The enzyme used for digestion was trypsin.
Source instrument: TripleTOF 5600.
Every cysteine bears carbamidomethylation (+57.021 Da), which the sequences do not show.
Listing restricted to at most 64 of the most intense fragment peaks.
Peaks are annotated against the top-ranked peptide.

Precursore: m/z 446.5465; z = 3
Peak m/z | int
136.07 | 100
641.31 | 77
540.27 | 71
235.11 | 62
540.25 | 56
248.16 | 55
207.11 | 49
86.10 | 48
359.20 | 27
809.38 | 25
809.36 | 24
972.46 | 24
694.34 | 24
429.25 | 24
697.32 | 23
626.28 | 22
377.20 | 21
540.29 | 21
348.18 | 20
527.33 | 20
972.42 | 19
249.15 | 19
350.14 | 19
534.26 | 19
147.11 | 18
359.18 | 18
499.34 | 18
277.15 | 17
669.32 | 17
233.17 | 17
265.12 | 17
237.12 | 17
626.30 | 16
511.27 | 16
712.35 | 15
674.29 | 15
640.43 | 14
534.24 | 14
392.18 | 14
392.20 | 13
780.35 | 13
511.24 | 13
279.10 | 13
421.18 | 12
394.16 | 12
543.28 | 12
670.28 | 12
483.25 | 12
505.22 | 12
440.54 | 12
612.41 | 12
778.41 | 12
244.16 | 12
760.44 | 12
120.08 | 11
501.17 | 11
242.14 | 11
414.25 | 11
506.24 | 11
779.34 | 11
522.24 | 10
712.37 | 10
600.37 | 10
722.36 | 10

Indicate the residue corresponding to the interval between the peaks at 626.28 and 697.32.
Gap 71.04: alanine (A), residue mass 71.04.

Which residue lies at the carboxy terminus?
Lysine, i.e. K.

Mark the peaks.
147.11 y1; 248.16 y2; 377.20 y3; 540.27 y4; 641.31 y5; 712.35 y6; 392.20 y10(3+); 235.11 b2; 626.28 b5; 697.32 b6; 359.20 y3-H2O; 694.34 y6-H2O; 809.36 y7-H2O; 972.42 y8-H2O; 780.35 b7-H2O; 207.11 a2; 440.54 prec-H2O(3+); 669.32 prec(2+); 237.12 int TY-CO; 265.12 int TY; 277.15 int LY; 279.10 int YD; 394.16 int TYE; 86.10 immonium L/I; 136.07 immonium Y

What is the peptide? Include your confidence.
YALYDATYETK
ID confidence: high, 99%
Alternative assignments: n/a